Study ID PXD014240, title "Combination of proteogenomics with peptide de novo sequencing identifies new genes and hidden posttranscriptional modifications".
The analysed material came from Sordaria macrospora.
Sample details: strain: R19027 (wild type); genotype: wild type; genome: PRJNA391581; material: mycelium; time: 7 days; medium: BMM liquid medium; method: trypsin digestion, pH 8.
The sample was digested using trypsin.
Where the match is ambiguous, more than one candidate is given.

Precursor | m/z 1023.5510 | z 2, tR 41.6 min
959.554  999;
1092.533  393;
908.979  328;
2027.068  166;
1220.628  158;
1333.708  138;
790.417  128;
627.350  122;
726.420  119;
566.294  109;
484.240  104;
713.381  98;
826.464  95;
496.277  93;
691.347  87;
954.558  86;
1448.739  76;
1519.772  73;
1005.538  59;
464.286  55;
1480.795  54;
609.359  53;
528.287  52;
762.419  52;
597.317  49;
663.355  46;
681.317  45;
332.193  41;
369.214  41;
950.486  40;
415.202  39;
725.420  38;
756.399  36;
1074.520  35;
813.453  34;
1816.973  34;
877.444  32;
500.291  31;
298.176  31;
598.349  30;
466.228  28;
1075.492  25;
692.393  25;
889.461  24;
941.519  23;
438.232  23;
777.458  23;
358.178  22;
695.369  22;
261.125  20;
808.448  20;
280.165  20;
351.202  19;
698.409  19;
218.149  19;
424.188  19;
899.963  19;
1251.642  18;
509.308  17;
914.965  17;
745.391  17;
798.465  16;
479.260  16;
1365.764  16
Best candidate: KTPSLADIKPNTVDSFNAK (0.99)
Chemical formula: C90H148N24O30; Precursor error: +4.0 ppm; Matched intensity: 46%; Cleavages seen: 12 of 18; From protein: NIPSNAP domain-containing protein (SMACR_09107, A0A8S8ZKG7); Precursor neutral mass: 2045.087 Da; Stretches of unproven order: K1-T2, P3-L5, P10-V13
Annotated peaks: y2 at 218.149; y3 at 332.193; y4 at 479.260; y5 at 566.294; y6 at 681.317; y10 at 1092.533; y11 at 1220.628; y12 at 1333.708; y13 at 1448.739; y14 at 1519.772; y17^2 at 908.979; b6 at 598.349; b7 at 713.381; b8 at 826.464; b9 at 954.558; b13 at 1365.764; b14 at 1480.795; b17^2 at 914.965; b18^2 at 950.486; y10-H2O at 1074.520; y10-NH3 at 1075.492; y17-H2O^2 at 899.963; b5-H2O at 509.308; b7-H2O at 695.369; b8-H2O at 808.448; a8 at 798.465; int. PSL-H2O at 280.165; int. PSL at 298.176; int. PSLA at 369.214; int. PSLAD at 484.240